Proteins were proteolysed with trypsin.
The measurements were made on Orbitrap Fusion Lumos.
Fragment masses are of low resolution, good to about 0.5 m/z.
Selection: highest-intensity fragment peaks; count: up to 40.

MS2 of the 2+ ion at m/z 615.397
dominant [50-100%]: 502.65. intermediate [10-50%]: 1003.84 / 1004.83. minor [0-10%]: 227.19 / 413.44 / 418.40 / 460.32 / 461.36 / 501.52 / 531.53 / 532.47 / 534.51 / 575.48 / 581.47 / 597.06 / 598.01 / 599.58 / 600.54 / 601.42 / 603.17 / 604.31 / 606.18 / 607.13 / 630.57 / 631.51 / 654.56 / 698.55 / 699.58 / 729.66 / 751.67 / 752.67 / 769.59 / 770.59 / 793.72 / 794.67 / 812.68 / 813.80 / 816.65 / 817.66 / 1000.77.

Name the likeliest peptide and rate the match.
LLPLYVLALSK
Posterior probability: 99%

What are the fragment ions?
b2: 227.19
y4: 418.40
y9(2+): 502.65
y5: 531.53
y5 M+1: 532.47
b5: 600.54
b5 M+1: 601.42
precursor-H2O(2+): 606.18
y6: 630.57
y6 M+1: 631.51
b6: 699.58
y7: 793.72
b7: 812.68
b7 M+1: 813.80
y9: 1003.84
y9 M+1: 1004.83

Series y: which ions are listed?
y4, y5, y6, y7 and y9.